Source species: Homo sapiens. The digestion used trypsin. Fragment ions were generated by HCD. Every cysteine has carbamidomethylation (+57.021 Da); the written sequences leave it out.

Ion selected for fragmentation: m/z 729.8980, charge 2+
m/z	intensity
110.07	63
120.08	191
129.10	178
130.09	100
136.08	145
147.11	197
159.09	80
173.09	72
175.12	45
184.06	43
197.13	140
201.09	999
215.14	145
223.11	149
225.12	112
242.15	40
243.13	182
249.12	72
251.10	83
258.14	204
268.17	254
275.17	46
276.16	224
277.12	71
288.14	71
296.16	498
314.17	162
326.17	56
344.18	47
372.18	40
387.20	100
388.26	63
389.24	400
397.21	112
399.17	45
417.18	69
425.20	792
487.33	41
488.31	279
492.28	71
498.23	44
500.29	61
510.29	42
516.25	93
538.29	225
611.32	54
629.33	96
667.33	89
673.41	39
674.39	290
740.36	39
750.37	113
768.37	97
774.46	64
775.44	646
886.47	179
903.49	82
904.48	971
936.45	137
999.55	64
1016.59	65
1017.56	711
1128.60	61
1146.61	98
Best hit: QLAELETWVIQ[+0.9840]K (very high, 99%)
Theoretical neutral mass: 1457.7766 Da | Error: +3.3 ppm | Share of listed intensity explained: 79% | Backbone bonds with an ion: 10 of 11
Fragment matches: 129.10 [y(1)-H2O]; 130.09 [y(1)-NH3]; 147.11 [y(1)]; 159.09 [imm W]; 173.09 [int AE-CO]; 201.09 [int AE]; 215.14 [int EL-CO]; 225.12 [b(2)-NH3]; 242.15 [b(2)]; 243.13 [int EL]; 258.14 [y(2)-H2O]; 276.16 [y(2)]; 288.14 [int TW]; 296.16 [b(3)-NH3]; 314.17 [int LAE]; 326.17 [int LET-H2O]; 344.18 [int LET]; 372.18 [int ELE]; 387.20 [int TWV]; 389.24 [y(3)]; 399.17 [int ETW-H2O]; 417.18 [int ETW]; 425.20 [b(4)-NH3]; 488.31 [y(4)]; 500.29 [int TWVI]; 516.25 [int ETWV]; 538.29 [b(5)-NH3]; 667.33 [b(6)-NH3]; 674.39 [y(5)]; 768.37 [b(7)-NH3]; 775.44 [y(6)]; 886.47 [y(7)-H2O]; 904.48 [y(7)]; 999.55 [y(8)-H2O]; 1017.56 [y(8)]; 1128.60 [y(9)-H2O]; 1146.61 [y(9)]